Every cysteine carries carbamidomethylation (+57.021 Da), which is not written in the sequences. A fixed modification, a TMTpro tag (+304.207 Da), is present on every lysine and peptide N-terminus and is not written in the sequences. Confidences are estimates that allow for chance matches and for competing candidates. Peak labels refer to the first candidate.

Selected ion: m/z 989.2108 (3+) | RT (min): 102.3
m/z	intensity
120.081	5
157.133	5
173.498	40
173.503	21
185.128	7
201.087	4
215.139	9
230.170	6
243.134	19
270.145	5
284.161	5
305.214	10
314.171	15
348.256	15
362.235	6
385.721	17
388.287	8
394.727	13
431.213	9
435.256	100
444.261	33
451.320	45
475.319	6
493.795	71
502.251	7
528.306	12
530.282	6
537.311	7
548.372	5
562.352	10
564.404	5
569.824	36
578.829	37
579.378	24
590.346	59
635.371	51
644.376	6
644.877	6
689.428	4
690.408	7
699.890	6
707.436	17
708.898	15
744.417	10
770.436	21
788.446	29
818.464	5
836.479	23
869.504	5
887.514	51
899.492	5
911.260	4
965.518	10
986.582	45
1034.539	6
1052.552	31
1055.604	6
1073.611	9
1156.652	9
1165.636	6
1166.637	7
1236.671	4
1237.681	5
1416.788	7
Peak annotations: 451.320 y1, 579.378 y2, 707.436 y3, 836.479 y4, 965.518 y5, 1052.552 y6, 1165.636 y7, 1236.671 y8, 362.235 b1, 475.319 b2, 590.346 b3, 788.446 b5, 887.514 b6, 986.582 b7, 1073.611 b8, 1416.788 b11, 689.428 y3-H2O, 690.408 y3-NH3, 818.464 y4-H2O, 1034.539 y6-H2O, 770.436 b5-H2O, 869.504 b6-H2O, 1055.604 b8-H2O, 1156.652 b9-H2O, 562.352 a3, 157.133 int AL-CO, 185.128 int AL, 201.087 int EA, 215.139 int TL, 243.134 int LE, 314.171 int LEA, 431.213 int STLE, 305.214 tag ion, 1166.637 y7 M+1, 1237.681 y8 M+1
Ranking: {"GLDPTVVSTLEALEALSEEQQK": "confident"}
Formula: C117[13C]14H219N27[15N]4O45; Error: -1.6 ppm; Share of listed intensity explained: 49%; Neutral mass: 2964.611 Da

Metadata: Sample from Rattus norvegicus. Sample conditions: material: whole brain. Protease used: trypsin. Fragmentation by HCD; spectra measured on Orbitrap Fusion.